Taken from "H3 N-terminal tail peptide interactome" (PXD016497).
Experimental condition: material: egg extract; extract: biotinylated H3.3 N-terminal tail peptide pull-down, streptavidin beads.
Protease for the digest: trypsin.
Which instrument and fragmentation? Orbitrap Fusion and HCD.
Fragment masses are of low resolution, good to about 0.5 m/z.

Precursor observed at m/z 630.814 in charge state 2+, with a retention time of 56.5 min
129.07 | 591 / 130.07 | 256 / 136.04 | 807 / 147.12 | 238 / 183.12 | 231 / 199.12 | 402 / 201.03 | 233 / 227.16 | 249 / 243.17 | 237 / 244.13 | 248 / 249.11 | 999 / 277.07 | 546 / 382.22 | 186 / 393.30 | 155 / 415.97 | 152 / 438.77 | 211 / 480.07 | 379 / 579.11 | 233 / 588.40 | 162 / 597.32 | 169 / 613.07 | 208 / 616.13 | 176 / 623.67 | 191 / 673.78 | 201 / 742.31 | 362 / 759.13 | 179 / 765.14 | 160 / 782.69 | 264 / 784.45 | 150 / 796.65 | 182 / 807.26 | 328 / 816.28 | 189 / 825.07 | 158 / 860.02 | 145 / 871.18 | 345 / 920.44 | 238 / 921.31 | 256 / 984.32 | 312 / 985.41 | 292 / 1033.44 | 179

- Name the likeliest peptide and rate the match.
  {"LYLEYVEM(ox)GK": "99%"}

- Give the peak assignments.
  y1-H2O 129.07, immonium Y 136.04, y1 147.12, a2 249.11, b2 277.07, y4 480.07, y5 579.11, y6 742.31, y7 871.18, y8 984.32

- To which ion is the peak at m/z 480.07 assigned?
  The ion y4 gives the peak at m/z 480.07; it corresponds to the last 4 residues (EMGK), charge 1+.

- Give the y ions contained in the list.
  y1, y4, y5, y6, y7 and y8.

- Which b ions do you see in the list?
  b2.

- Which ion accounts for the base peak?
  At m/z 249.11: a2, corresponding to the first 2 residues (LY), charge 1+, minus CO.